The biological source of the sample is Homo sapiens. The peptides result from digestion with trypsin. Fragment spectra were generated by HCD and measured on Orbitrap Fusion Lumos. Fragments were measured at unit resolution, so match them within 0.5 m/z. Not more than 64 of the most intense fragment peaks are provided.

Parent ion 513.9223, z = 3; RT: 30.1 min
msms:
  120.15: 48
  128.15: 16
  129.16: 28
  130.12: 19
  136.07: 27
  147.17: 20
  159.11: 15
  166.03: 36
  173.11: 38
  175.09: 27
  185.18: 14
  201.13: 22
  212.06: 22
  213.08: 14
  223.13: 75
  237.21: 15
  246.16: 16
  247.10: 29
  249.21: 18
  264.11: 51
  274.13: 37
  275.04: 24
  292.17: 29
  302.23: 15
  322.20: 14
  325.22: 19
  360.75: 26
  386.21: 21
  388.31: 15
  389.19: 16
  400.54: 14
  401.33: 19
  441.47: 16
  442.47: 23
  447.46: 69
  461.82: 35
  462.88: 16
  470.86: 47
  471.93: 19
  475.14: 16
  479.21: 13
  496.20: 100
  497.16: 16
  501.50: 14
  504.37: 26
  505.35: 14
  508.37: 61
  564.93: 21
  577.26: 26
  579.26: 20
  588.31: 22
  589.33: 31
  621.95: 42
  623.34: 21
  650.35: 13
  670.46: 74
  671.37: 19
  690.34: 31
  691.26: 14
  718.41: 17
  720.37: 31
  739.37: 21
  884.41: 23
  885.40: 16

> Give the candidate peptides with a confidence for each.
VTPNLMGHLCGNQR
Match confidence: 99%

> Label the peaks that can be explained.
a2 = 173.11, y1 = 175.09, b2 = 201.13, y12^3 = 447.46, y10^2 = 564.93, y5 = 577.26, y11^2 = 621.95, y12^2 = 670.46, y6 = 690.34, y6 13C = 691.26, y8 = 884.41, y8 13C = 885.40

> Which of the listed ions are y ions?
y1, y5, y6, y8, y10, y11 and y12.

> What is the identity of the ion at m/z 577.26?
Assignment for m/z 577.26: y5, i.e. the last 5 residues (CGNQR), charge 1+.

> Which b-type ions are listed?
b2.

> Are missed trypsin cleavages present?
None present.